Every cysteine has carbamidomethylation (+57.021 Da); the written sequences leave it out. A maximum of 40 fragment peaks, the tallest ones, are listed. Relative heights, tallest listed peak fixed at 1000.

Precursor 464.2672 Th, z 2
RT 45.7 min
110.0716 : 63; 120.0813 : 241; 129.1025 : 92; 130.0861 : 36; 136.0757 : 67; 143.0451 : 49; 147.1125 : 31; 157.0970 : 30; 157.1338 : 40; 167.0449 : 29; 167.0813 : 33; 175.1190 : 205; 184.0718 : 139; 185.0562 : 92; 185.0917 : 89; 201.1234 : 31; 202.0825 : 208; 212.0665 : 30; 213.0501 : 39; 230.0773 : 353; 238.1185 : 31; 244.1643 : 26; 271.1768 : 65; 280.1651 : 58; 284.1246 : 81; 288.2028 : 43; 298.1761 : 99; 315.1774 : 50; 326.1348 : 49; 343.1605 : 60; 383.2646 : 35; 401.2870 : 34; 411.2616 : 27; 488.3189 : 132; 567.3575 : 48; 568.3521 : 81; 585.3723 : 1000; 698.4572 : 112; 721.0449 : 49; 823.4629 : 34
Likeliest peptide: NDLPSIIR [0.99]
Chemical formula: C40H70N12O13; Calculated monoisotopic mass: 926.5185 Da; Intensity explained: 68%; Bond coverage: 6 of 7; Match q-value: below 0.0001; From protein: Mannonate dehydratase (uxuA, A0A0B7H3E3)
Fragment ions: 157.0970: PS-CO internal, 167.0813: PS-H2O internal, 175.1190: y1, 185.0917: PS internal, 201.1234: SI internal, 202.0825: a2, 212.0665: b2-H2O, 213.0501: b2-NH3, 230.0773: b2, 271.1768: y2-NH3, 280.1651: LPS-H2O internal, 288.2028: y2, 298.1761: LPS internal, 326.1348: b3-NH3, 343.1605: b3, 401.2870: y3, 411.2616: LPSI internal, 488.3189: y4, 567.3575: y5-H2O, 585.3723: y5, 698.4572: y6

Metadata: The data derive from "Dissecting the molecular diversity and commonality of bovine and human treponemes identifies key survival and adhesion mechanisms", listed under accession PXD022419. Sample conditions: material: cell pellet. Digestion enzyme: trypsin. Instrument: Q Exactive.